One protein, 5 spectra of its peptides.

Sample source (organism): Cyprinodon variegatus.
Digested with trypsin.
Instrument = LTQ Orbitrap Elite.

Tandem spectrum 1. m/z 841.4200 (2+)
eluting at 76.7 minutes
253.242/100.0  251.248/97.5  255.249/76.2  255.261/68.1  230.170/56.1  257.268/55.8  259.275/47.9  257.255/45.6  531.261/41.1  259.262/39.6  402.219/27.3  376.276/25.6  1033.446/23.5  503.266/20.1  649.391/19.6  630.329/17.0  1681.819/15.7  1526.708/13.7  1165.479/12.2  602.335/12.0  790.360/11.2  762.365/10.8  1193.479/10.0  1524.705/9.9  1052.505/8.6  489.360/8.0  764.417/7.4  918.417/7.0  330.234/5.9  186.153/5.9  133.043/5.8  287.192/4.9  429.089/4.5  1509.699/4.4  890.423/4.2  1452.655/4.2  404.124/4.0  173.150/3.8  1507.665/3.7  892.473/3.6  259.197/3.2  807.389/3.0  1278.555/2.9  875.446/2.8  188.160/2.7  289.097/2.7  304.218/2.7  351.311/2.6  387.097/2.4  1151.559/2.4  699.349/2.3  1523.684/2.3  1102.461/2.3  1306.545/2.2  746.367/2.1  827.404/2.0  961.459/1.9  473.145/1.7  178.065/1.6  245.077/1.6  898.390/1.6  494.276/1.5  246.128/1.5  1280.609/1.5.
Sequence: (tmt)-GDEVC(cam)QDC(cam)IK(tmt)
Reliability: near certain
Peak identities:
ion	m/z
y1	376.28
y2	489.36
y3	649.39
y4	764.42
y5	892.47
y6	1052.51
y8	1280.61
b1	287.19
b2	402.22
b3	531.26
b4	630.33
b5	790.36
b6	918.42
b7	1033.45
b8	1193.48
y5-NH3	875.45
a1	259.20
a3	503.27
a4	602.34
a5	762.37
a6	890.42
a8	1165.48
precursor	1681.82
internal C(cam)QD	404.12
immonium C(cam)	133.04
cleaved tag	230.17

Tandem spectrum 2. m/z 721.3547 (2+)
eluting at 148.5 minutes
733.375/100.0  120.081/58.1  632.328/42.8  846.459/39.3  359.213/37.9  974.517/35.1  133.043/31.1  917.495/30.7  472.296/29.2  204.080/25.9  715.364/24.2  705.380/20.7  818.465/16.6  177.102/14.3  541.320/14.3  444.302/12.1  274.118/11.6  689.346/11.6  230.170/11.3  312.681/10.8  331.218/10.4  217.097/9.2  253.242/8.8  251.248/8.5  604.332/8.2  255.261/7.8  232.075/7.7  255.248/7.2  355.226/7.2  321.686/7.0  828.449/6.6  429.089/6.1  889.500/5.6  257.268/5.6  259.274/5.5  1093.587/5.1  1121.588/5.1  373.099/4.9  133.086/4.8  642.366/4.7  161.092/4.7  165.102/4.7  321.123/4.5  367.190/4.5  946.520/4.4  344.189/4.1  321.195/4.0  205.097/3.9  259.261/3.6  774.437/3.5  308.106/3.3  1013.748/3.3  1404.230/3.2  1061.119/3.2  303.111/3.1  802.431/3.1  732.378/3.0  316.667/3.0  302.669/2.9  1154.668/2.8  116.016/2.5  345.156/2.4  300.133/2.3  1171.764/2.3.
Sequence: (tmt)-EIC(cam)TLAGFC(cam)AA
Reliability: near certain
Peak identities:
ion	m/z
y2	161.09
y3	321.12
b1	359.21
b2	472.30
b3	632.33
b4	733.38
b5	846.46
b6	917.50
b7	974.52
b8	1121.59
y3-H2O	303.11
b4-H2O	715.36
b5-H2O	828.45
a1	331.22
a2	444.30
a3	604.33
a4	705.38
a5	818.47
a6	889.50
a7	946.52
a8	1093.59
internal GF-CO	177.10
internal C(cam)A-CO	204.08
internal GF	205.10
internal C(cam)A	232.08
internal FC(cam)	308.11
immonium F	120.08
immonium C(cam)	133.04
cleaved tag	230.17

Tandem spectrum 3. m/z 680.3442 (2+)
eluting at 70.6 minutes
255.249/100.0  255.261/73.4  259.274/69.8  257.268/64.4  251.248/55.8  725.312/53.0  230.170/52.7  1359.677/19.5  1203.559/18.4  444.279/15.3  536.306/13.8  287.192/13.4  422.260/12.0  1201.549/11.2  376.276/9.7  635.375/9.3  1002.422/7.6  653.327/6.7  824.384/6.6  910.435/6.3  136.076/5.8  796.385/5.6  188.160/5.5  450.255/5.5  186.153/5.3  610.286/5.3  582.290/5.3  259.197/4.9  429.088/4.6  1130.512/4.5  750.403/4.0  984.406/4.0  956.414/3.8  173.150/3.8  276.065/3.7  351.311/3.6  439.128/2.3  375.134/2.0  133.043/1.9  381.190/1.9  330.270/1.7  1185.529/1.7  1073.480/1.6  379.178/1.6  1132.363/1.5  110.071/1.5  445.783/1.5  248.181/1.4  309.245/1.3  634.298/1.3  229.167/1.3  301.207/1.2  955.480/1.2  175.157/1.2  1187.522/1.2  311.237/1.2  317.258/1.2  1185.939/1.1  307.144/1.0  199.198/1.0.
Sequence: (tmt)-GYC(cam)DVC(cam)K(tmt)
Reliability: near certain
Peak identities:
ion	m/z
y1	376.28
y2	536.31
y3	635.38
y4	750.40
y5	910.44
b1	287.19
b2	450.26
b3	610.29
b4	725.31
b5	824.38
b6	984.41
a1	259.20
a2	422.26
a3	582.29
a5	796.39
a6	956.41
precursor	1359.68
internal C(cam)DV	375.13
internal YC(cam)D	439.13
immonium C(cam)	133.04
immonium Y	136.08
cleaved tag	230.17

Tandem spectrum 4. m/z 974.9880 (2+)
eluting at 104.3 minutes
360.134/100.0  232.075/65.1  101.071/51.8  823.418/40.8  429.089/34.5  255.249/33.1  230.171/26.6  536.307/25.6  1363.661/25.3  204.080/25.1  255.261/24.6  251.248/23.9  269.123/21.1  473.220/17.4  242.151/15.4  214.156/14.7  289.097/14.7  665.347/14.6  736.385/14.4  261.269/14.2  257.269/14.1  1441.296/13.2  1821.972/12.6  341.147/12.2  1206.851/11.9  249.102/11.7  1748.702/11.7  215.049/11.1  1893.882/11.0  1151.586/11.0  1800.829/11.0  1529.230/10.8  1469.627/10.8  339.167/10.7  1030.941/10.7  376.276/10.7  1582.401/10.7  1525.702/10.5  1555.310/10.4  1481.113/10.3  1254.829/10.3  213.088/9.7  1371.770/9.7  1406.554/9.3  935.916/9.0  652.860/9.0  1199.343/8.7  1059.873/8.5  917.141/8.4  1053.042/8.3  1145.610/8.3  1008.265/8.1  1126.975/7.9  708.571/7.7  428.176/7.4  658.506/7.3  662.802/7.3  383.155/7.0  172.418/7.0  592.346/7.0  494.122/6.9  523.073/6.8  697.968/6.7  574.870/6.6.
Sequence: AC(cam)QLIPDQSLSAEC(cam)K(tmt)
Reliability: near certain
Peak identities:
ion	m/z
y1	376.28
y2	536.31
y3	665.35
y4	736.39
y5	823.42
y8	1151.59
y10	1363.66
b2	232.08
b3	360.13
b4	473.22
a2	204.08
internal PDQ	341.15
internal PDQS	428.18
immonium Q	101.07
cleaved tag	230.17

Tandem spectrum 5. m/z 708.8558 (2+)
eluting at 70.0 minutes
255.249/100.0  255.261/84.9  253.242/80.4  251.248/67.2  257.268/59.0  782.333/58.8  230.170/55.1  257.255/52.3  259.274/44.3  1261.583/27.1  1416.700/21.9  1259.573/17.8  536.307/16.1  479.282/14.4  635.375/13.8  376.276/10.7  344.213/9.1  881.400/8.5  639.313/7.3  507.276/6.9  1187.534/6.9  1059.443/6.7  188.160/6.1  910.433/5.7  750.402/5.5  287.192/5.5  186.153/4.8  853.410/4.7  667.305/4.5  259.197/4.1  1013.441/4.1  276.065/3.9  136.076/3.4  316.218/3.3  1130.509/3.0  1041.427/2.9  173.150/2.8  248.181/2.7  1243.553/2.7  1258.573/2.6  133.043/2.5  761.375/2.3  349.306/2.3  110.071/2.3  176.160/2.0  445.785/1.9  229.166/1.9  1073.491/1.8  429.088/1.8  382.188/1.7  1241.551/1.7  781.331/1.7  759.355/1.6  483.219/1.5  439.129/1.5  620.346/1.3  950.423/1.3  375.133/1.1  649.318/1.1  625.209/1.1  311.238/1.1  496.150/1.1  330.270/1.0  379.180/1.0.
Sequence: (tmt)-GGYC(cam)DVC(cam)K(tmt)
Reliability: near certain
Peak identities:
ion	m/z
y1	376.28
y2	536.31
y3	635.38
y4	750.40
y5	910.43
y6	1073.49
y7	1130.51
b1	287.19
b2	344.21
b3	507.28
b4	667.31
b5	782.33
b6	881.40
b7	1041.43
a1	259.20
a2	316.22
a3	479.28
a4	639.31
a6	853.41
a7	1013.44
precursor	1416.70
internal C(cam)DV	375.13
internal YC(cam)D	439.13
internal GYC(cam)D	496.15
immonium C(cam)	133.04
immonium Y	136.08
cleaved tag	230.17

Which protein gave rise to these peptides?
Prosaposin (A0A3Q2CDA2).

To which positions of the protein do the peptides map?
ACQLIPDQSLSAECK (91-105), GDEVCQDCIK (197-206), EICTLAGFCAA (268-278), GGYCDVCK (419-426), GYCDVCK (420-426).

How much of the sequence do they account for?
Residues covered: 44; residues in the protein: 537; coverage: 8%.